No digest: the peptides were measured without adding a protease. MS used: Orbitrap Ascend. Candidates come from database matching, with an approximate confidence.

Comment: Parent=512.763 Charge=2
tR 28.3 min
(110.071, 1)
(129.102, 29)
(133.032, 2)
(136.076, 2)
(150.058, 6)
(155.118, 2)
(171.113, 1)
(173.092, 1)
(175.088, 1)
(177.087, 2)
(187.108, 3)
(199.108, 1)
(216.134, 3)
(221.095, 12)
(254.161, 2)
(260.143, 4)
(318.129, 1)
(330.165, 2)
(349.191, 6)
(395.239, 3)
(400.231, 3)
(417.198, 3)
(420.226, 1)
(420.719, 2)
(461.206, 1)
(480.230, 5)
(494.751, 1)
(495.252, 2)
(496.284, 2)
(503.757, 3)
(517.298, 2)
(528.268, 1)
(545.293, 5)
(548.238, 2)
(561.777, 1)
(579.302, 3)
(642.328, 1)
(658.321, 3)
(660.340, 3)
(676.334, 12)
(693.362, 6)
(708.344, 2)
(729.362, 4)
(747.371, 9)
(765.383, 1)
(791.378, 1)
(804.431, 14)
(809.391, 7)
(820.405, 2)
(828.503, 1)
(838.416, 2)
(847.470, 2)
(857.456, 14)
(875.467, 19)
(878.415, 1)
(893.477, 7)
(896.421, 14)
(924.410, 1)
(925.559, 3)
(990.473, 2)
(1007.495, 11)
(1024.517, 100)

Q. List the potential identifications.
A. KSTEVMKAM (near certain)

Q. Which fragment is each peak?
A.
- 150.058: y1+
- 199.108: b2-NH3+
- 216.134: b2+
- 221.095: y2+
- 318.129: internal-STE
- 330.165: internal-TEV
- 349.191: y3+
- 417.198: internal-STEV
- 461.206: internal-TEVM
- 480.230: y4+
- 503.757: precursor-H2O++
- 517.298: a5+
- 528.268: b5-NH3+
- 545.293: b5+
- 579.302: y5+
- 658.321: b6-H2O+
- 676.334: b6+
- 708.344: y6+
- 791.378: y7-H2O+
- 804.431: b7+
- 809.391: y7+
- 847.470: a8+
- 857.456: b8-H2O+
- 875.467: b8+
- 878.415: y8-H2O+
- 896.421: y8+
- 1024.517: precursor+

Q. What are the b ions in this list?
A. b2, b5, b6, b7 and b8.

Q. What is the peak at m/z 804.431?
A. You are looking at b7+ at m/z 804.431, which corresponds to the first 7 residues (KSTEVMK), charge 1+.